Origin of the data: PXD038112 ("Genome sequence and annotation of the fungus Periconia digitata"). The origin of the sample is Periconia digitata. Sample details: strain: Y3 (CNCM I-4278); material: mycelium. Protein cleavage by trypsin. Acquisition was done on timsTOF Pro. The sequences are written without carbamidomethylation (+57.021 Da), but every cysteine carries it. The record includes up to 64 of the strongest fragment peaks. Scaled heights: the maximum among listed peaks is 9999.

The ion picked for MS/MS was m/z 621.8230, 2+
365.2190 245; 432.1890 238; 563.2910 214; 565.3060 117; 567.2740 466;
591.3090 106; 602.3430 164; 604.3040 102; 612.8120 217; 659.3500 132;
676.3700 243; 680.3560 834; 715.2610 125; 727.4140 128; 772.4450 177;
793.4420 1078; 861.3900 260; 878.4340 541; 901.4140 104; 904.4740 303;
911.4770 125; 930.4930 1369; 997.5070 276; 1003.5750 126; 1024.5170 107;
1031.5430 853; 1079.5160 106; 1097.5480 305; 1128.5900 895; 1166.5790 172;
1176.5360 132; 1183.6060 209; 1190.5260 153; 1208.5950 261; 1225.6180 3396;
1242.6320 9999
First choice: NPTHLISDFAK, probability 99%
Molecular formula: C56H87N15O17
Monoisotopic mass: 1241.6404 Da
Intensity explained: 73%
Backbone bonds with an ion: 7 of 10
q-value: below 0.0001
Protein match: Ubiquitin-activating enzyme E1 1 (PDIGIT_LOCUS1867, A0A9W4U4U1)
Observed mass: 1241.631 Da
Residues whose order the peaks leave open: S7-D8, F9-K11
Assigned peaks:
365.2190: y3
567.2740: y5
680.3560: y6
793.4420: y7
930.4930: y8
1031.5430: y9
1128.5900: y10
563.2910: b5
676.3700: b6
878.4340: b8
432.1890: b4-H2O
659.3500: b6-NH3
861.3900: b8-NH3
1079.5160: b10-NH3
612.8120: parent-H2O^2+
1242.6320: parent